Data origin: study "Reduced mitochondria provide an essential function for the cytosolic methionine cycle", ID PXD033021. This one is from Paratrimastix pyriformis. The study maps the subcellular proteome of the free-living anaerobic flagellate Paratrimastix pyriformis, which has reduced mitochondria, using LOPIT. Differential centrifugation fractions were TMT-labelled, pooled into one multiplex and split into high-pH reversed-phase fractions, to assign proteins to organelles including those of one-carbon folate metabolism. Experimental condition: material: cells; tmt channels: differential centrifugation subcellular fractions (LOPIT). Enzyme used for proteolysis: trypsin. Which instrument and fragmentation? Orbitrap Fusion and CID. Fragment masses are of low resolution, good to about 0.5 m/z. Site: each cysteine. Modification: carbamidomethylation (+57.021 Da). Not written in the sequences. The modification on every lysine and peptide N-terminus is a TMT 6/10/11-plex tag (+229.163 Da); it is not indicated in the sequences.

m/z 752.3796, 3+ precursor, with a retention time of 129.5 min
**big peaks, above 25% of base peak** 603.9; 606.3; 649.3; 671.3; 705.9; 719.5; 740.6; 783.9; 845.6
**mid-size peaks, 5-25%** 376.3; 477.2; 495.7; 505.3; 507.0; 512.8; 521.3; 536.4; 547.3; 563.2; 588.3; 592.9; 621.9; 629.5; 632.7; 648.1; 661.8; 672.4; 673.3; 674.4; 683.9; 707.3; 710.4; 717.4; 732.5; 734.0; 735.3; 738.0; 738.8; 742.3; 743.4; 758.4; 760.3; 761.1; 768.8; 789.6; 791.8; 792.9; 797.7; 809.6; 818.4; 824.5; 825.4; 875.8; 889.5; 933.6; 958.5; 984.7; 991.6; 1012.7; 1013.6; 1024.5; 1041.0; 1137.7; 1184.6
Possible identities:
1. MFAGVM[+15.9949]AACLLSSPGNEVR [75%]
2. M[+15.9949]FAGVMAACLLSSPGNEVR [10%]
From protein: Membrane carrier 4 (PAPYR_9238, M4QWA2); Protein positions: 182-200; Precursor neutral mass: 2254.117 Da
Fragment matches for the leading candidate: 671.3 y6, 758.4 y7, 845.6 y8, 958.5 y9, 536.4 y10(2+), 735.3 b5, 1024.5 b8, 1184.6 b9, 592.9 b9(2+), 649.3 b10(2+), 705.9 b11(2+), 792.9 b13(2+), 991.6 b17(2+), 1041.0 b18(2+), 717.4 b5-H2O, 740.6 b12-H2O(2+), 783.9 b13-H2O(2+), 672.4 y6 iso1